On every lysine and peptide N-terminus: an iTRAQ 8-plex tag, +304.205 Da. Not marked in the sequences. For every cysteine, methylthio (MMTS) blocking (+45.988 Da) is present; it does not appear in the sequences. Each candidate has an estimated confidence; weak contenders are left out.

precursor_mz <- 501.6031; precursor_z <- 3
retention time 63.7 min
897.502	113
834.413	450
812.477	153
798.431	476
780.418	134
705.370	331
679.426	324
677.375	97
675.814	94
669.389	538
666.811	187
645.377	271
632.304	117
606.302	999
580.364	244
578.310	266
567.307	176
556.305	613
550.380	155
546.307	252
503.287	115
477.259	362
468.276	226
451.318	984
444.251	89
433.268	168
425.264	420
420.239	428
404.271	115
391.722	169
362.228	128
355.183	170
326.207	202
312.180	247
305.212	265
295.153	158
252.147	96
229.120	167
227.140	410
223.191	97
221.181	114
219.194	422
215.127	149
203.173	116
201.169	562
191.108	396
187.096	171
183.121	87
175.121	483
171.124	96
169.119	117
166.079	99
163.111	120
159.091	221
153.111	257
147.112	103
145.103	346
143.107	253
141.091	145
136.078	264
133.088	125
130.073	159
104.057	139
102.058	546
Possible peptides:
1. DGEVELMLHR	high, 99%
Theoretical neutral mass: 1501.7866 Da | Bond coverage: 9 of 9 | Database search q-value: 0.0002
Marked peaks:
175.121 → y1+
295.153 → y2-NH3+
305.212 → intact tag
312.180 → y2+
420.239 → b1+
425.264 → y3+
477.259 → b2+
556.305 → y4+
578.310 → a3+
606.302 → b3+
669.389 → y5+
677.375 → a4+
705.370 → b4+
780.418 → y6-H2O+
798.431 → y6+
834.413 → b5+
897.502 → y7+

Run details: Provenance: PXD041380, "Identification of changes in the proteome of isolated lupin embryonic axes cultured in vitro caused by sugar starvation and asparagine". Species listed for the study: Lupinus albus and Lupinus mutabilis. Conditions of this sample: material: embryonic axes; time: 96 h in vitro culture; medium: Heller medium. The digestion used trypsin. Which instrument? Q Exactive.